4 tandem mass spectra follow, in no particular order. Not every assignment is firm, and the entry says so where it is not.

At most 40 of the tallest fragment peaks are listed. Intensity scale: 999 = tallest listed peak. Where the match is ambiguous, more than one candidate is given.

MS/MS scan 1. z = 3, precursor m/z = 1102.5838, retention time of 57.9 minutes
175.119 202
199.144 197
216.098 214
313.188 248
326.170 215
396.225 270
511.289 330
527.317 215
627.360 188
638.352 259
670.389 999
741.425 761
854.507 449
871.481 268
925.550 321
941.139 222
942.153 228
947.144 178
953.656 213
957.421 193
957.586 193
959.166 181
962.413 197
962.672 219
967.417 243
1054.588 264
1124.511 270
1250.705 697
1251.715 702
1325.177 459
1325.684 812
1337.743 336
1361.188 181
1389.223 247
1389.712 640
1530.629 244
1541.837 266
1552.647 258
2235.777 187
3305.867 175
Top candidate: VVNTLGAPIDGKGPVDNDGFSPVEAIAPGVIER at M+2 75%; else VVNTLGAPIDGKGPVDN(+0.98)DGFSPVEAIAPGVIER at M+1 15%
The 1 Da shift has two readings: isotope or deamidation.
Annotation under the best match:
- y1+, 175.119
- b2+, 199.144
- int NT, 216.098
- b3+, 313.188
- int PID, 326.170
- b4-H2O+, 396.225
- int PIDGK, 511.289
- b5+, 527.317
- b7-NH3+, 638.352
- y6+, 670.389
- y7+, 741.425
- y8+, 854.507
- y9+, 925.550
- y10+, 1054.588
- y12+, 1250.705
- y12+ isotope, 1251.715
- y26++, 1325.177
- y26++ isotope, 1325.684
- y13+, 1337.743
- y28++, 1389.223
- y15+, 1541.837

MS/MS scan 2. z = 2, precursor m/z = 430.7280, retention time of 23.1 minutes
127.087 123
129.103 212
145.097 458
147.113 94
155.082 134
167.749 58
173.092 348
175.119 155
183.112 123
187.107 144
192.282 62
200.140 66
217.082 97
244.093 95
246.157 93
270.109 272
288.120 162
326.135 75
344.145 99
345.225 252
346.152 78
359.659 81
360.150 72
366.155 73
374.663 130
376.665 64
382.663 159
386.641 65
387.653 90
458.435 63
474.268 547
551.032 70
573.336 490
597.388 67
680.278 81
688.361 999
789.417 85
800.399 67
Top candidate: ATDVEVAR 99%
Calculated monoisotopic mass: 859.4399 Da
Matched intensity: 67%
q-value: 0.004
Order not shown by the fragments: none
Annotation:
- a2+, 145.097
- b2-H2O+, 155.082
- b2+, 173.092
- y1+, 175.119
- int TD, 217.082
- y2+, 246.157
- b3-H2O+, 270.109
- b3+, 288.120
- int DVE-H2O, 326.135
- int DVE, 344.145
- y3+, 345.225
- y4+, 474.268
- y5+, 573.336
- y6+, 688.361
- y7+, 789.417

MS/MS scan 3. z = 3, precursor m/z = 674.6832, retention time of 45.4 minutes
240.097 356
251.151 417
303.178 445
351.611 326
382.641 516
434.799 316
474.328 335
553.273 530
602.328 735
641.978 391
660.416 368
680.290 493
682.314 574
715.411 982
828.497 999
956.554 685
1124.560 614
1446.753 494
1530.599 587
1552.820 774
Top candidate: HIGSSAQ(+0.98)QQQQLLEAVGAR 80%
Annotation:
- b2+, 251.151
- y3+, 303.178
- b6+, 553.273
- y6+, 602.328
- b7+, 682.314
- y7+, 715.411
- y8+, 828.497
- y9+, 956.554

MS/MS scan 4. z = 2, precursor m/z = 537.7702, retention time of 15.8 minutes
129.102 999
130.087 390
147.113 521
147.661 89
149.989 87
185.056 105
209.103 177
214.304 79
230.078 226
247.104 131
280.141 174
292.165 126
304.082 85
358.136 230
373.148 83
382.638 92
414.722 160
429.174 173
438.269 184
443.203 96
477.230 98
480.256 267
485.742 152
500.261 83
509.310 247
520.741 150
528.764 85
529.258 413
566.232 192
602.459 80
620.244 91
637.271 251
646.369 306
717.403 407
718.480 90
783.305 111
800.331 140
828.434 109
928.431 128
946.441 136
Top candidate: DNQAHAYKK 99%
Calculated monoisotopic mass: 1073.5254 Da
Matched intensity: 81%
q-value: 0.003
Order not shown by the fragments: none
Annotation:
- y1-H2O+, 129.102
- y1-NH3+, 130.087
- y1+, 147.113
- int AH, 209.103
- b2+, 230.078
- int AHA, 280.141
- int YK, 292.165
- b3+, 358.136
- y7-NH3++, 414.722
- b4+, 429.174
- y3+, 438.269
- int AHAY, 443.203
- y8++, 480.256
- int HAYK, 500.261
- y4+, 509.310
- parent-H2O++, 528.764
- parent-NH3++, 529.258
- b5+, 566.232
- b6-NH3+, 620.244
- b6+, 637.271
- y5+, 646.369
- y6+, 717.403
- b7-NH3+, 783.305
- b7+, 800.331
- y7-NH3+, 828.434
- b8+, 928.431

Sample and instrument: Proteolysis was carried out with trypsin. Acquisition details: instrument Orbitrap Fusion, fragmentation HCD.